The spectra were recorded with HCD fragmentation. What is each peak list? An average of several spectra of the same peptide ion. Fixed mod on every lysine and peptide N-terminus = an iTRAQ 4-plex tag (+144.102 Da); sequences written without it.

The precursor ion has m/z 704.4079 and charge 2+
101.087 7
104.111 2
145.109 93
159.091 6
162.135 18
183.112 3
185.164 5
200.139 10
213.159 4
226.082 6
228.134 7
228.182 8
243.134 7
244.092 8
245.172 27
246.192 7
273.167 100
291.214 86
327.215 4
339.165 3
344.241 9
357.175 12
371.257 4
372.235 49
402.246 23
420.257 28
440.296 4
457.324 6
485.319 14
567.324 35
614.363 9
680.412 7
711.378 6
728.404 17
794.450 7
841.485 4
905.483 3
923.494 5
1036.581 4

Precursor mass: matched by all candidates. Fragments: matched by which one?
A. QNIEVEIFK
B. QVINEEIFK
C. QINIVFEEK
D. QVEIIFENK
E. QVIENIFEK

The answer is QVIENIFEK, option E.

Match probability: 0.99
Identified fragments: b1 (273.17), tag ion (145.11), y1 (291.21), b2 (372.24), y3 (567.32), y2 (420.26), a1 (245.17), y2-H2O (402.25), b5 (728.40), b3 (485.32), int. IEN (357.18), int. NI-CO (200.14), a2 (344.24), b4 (614.36), int. EN (244.09), y4 (680.41), y5 (794.45), int. NI (228.13), int. IE (243.13), int. EN-H2O (226.08), a3 (457.32), b5-NH3 (711.38), int. VI-CO (185.16), y6 (923.49), int. VI (213.16), y7 (1036.58), b6 (841.49), int. IEN-H2O (339.17), y6-H2O (905.48)